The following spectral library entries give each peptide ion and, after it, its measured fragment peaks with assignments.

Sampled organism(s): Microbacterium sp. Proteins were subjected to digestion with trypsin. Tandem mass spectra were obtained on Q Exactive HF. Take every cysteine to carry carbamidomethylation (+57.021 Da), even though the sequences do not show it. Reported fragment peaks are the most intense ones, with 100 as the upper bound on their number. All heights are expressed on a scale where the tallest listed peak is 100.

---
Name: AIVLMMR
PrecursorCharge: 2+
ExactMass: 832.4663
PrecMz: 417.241
m_z: [70.07, 72.08, 75.65, 86.10, 101.07, 110.07, 120.08, 143.12, 157.13, 158.09, 175.12, 185.13, 185.16, 187.14, 198.70, 213.16, 213.62, 284.20, 289.13, 303.60, 306.16, 340.24, 393.20, 399.26, 420.17, 437.20, 550.29, 649.35]
I: [7, 34, 2, 86, 3, 3, 3, 3, 100, 3, 23, 41, 13, 6, 2, 6, 3, 3, 8, 2, 2, 2, 2, 2, 2, 21, 27, 50]
annotation: [null, "immonium V", null, "immonium L/I", null, null, null, null, "a2", "y1-NH3", "y1", "b2", "internal IV-CO", null, null, "internal IV", null, "b3", "y2-NH3", null, "y2", null, null, null, "y3-NH3", "y3", "y4", "y5"]
Certainty: 0.99

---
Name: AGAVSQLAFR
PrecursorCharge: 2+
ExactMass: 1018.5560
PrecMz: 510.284
m_z: [72.08, 74.06, 81.86, 84.05, 84.08, 86.10, 101.07, 102.06, 110.07, 120.08, 129.07, 129.10, 136.08, 143.12, 155.08, 171.11, 175.12, 200.10, 213.90, 271.18, 393.22, 506.31, 634.37, 721.40, 820.47]
I: [100, 7, 5, 16, 10, 69, 16, 20, 15, 20, 35, 20, 9, 18, 35, 7, 34, 70, 5, 23, 9, 18, 9, 90, 9]
annotation: ["immonium V", null, null, "immonium Q-NH3", null, "immonium L/I", "a2", null, null, "immonium F", "b2", null, null, "internal AV-CO", null, "internal AV", "y1", "b3", null, null, "y3", "y4", "y5", "y6", "y7"]
Certainty: 0.99

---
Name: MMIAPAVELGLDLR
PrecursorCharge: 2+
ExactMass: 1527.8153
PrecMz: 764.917
m_z: [110.07, 120.08, 135.22, 142.07, 169.10, 175.12, 187.09, 235.09, 263.09, 268.17, 288.20, 316.17, 376.17, 573.34, 914.54, 985.58, 1082.62, 1153.66, 1266.72]
I: [6, 9, 5, 5, 10, 7, 23, 39, 86, 6, 75, 5, 28, 5, 8, 8, 100, 26, 5]
annotation: [null, null, null, null, "internal AP", "y1", null, "a2", "b2", "internal PAV", "y2", "internal MIA", "b3", "y5", "y8", "y9", "y10", "y11", null]
Certainty: 0.90

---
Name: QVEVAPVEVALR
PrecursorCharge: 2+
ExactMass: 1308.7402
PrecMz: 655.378
m_z: [101.07, 102.06, 110.07, 120.08, 129.10, 136.08, 155.12, 169.13, 175.12, 182.13, 183.11, 185.16, 200.14, 201.12, 210.12, 211.11, 228.13, 229.12, 272.17, 288.20, 289.66, 326.17, 339.17, 340.15, 357.18, 411.23, 438.24, 439.22, 458.31, 509.27, 587.35, 686.42, 783.47, 854.51, 953.58, 1064.61, 1082.62, 1085.91]
I: [14, 25, 6, 14, 27, 14, 5, 6, 25, 33, 41, 4, 54, 7, 25, 20, 17, 12, 5, 4, 4, 5, 21, 30, 14, 11, 4, 6, 5, 7, 4, 4, 100, 54, 27, 4, 57, 4]
annotation: ["a1", "immonium E", null, null, null, null, null, null, "y1", null, null, null, "a2", "internal VE-CO", "b2-H2O", "b2-NH3", "b2", "internal VE", null, "y2", null, "internal PVE", "b3-H2O", "b3-NH3", "b3", null, "b4-H2O", "b4-NH3", "y4", "b5-H2O", "y5", "y6", "y7", "y8", "y9", "y10-H2O", "y10", null]
Certainty: 0.99